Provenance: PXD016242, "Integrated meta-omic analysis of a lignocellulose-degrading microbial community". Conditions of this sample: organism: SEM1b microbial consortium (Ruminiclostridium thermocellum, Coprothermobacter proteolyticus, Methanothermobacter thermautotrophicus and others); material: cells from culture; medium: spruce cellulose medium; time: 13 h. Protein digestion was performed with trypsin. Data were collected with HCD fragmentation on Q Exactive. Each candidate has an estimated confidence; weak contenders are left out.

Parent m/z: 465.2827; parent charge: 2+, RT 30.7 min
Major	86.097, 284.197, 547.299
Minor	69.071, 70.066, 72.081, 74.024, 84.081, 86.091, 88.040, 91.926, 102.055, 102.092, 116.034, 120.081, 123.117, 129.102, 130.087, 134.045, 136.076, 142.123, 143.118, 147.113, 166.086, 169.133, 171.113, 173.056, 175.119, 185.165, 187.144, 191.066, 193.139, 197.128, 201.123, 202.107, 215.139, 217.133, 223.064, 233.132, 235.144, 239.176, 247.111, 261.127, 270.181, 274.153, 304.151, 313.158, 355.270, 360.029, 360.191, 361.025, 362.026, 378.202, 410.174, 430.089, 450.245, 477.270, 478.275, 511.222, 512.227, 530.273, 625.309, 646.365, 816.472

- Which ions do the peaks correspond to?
  175.12 is y1, 450.25 is y4, 547.30 is y5, 274.15 is y5^2, 646.37 is y6, 816.47 is y8, 171.11 is b2, 284.20 is b3, 530.27 is y5-17, 143.12 is a2, 169.13 is int VP-28, 197.13 is int VP, 270.18 is int GLV, 70.07 is P immonium, 72.08 is V immonium, 86.10 is L/I immonium, 120.08 is F immonium

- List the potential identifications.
  LGLVPFGAR (firm, 99%)

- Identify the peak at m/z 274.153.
  The ion y5^2 accounts for m/z 274.153: the last 5 residues (PFGAR), charge 2+.